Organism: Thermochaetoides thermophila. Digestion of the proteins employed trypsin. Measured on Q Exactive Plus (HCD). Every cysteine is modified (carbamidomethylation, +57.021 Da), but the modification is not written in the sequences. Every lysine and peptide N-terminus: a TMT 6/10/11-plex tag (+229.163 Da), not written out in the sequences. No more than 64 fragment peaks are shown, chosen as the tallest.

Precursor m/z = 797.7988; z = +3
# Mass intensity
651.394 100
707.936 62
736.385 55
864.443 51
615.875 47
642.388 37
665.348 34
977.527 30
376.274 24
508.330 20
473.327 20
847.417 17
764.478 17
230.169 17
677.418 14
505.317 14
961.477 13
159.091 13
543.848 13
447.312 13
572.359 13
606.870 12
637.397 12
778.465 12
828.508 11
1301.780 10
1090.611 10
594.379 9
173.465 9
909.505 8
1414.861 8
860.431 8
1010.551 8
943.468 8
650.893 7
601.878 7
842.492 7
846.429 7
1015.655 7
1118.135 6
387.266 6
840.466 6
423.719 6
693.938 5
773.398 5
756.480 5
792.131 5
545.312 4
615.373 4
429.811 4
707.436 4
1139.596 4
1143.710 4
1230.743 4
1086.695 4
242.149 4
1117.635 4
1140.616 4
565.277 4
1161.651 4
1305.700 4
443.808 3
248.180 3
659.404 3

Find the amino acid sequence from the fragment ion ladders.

The precursor ion (m/z 797.7988, charge 3+) has a neutral mass of 2390.375 Da.

y series, reading in from the C-terminus, initial value water plus a proton (19.018):
y1 376.274: +357.256 = K(+229.16)
y2 505.317: +129.043 = E
y3 665.348: +160.031 = C(+57.02)
y4 736.385: +71.037 = A
y5 864.443: +128.058 = Q
y6 977.527: +113.084 = L/I
y7 1090.611: +113.084 = L/I
y8 1161.651: +71.040 = A
y10 1305.700: +144.049 = possibly G + S (order not shown)
Interval from the last y ion to the full peptide (MH+): 1085.68 = unidentified residues

From the N-terminus, the b series, with one proton (1.007) as its origin:
b ion 1015.655: +1014.648 = unidentified residues
b ion 1086.695: +71.040 = A
b ion 1143.710: +57.015 = G
b ion 1230.743: +87.033 = S
b ion 1301.780: +71.037 = A
b ion 1414.861: +113.081 = L/I

Partial sequence: [1014.648 Da]AGSALLQACEK. L stands for leucine or isoleucine, which have the same mass.

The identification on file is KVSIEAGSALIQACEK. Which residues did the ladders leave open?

1014.648 Da is (tmt)-K(tmt)VSIE, whose residues add up to 1014.648.
The peptide's calculated mass is 2390.381 Da.

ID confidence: very strong, 99%
Fragment matches: y1 +K 376.27 | y2 +E 505.32 | y3 +C 665.35 | y4 +A 736.39 | y5 +Q 864.44 | y6 +I 977.53 | y7 +L 1090.61 | y8 +A 1161.65 | y10 +GS 1305.70 | b3²⁺ +KVS 387.27 | b4²⁺ +I 443.81 | b5 +E 1015.66 | b5²⁺ 508.33 | b6 +A 1086.70 | b6²⁺ 543.85 | b7 +G 1143.71 | b7²⁺ 572.36 | b8 +S 1230.74 | b8²⁺ 615.88 | b9 +A 1301.78 | b9²⁺ 651.39 | b10 +L 1414.86 | b10²⁺ 707.94 | b11²⁺ +I 764.48 | b12²⁺ +Q 828.51 | y5-H2O 846.43 | y5-NH3 847.42 | y5-H2O²⁺ 423.72 | b8-H2O²⁺ 606.87 | b9-H2O²⁺ 642.39 | p-NH3³⁺ 792.13 | IQ internal 242.15 | cleaved tag 230.17